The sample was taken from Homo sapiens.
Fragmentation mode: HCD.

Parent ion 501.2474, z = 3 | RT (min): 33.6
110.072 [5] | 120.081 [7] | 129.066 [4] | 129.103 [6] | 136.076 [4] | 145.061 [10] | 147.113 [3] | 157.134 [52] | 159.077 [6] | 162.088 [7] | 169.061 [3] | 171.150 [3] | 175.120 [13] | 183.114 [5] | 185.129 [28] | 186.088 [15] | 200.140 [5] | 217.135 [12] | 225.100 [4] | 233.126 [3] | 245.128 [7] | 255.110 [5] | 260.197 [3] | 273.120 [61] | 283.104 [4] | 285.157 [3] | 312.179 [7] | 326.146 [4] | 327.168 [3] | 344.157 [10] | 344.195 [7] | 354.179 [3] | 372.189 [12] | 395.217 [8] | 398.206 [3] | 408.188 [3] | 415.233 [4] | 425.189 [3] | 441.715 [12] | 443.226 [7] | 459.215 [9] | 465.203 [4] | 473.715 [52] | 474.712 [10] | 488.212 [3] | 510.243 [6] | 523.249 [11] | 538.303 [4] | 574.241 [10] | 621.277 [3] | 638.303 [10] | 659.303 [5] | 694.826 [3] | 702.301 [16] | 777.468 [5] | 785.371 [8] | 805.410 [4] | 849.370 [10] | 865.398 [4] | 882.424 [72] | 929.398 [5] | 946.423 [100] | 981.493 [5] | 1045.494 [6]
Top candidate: LASGQVPFQDM[Oxidation]HR 0.99
Modifications: oxidation on M11
Elemental formula: C64H100N20O20S
Precursor error: +4.0 ppm
Explained intensity: 84%
Source protein: STE20-related kinase adapter protein beta (STRADB, Q9C0K7)
Precursor neutral mass: 1500.720 Da
Order not fixed by the main ion series: S3-Q5
Matched peaks: [(110.07, "immonium H"), (120.08, "immonium F"), (145.06, "int(SG)"), (157.13, "a2"), (159.08, "int(AS)"), (175.12, "y1"), (185.13, "b2"), (186.09, "int(GQ)"), (217.14, "int(PF-CO)"), (245.13, "int(PF)"), (255.11, "int(SGQ-H2O)"), (273.12, "int(SGQ)"), (285.16, "int(GQV)"), (312.18, "y2"), (344.16, "int(ASGQ)"), (372.19, "int(SGQV)"), (395.22, "y3-CH4SO"), (425.19, "y6²⁺"), (441.72, "y7-CH4SO²⁺"), (459.22, "y3"), (465.20, "y7-NH3²⁺"), (473.72, "y7²⁺"), (488.21, "int(PFQD)"), (510.24, "y4-CH4SO"), (523.25, "y8²⁺"), (538.30, "b6-H2O"), (574.24, "y4"), (638.30, "y5-CH4SO"), (659.30, "y11²⁺"), (694.83, "y12²⁺"), (702.30, "y5"), (785.37, "y6-CH4SO"), (849.37, "y6"), (882.42, "y7-CH4SO"), (929.40, "y7-NH3"), (946.42, "y7"), (981.49, "y8-CH4SO"), (1045.49, "y8")]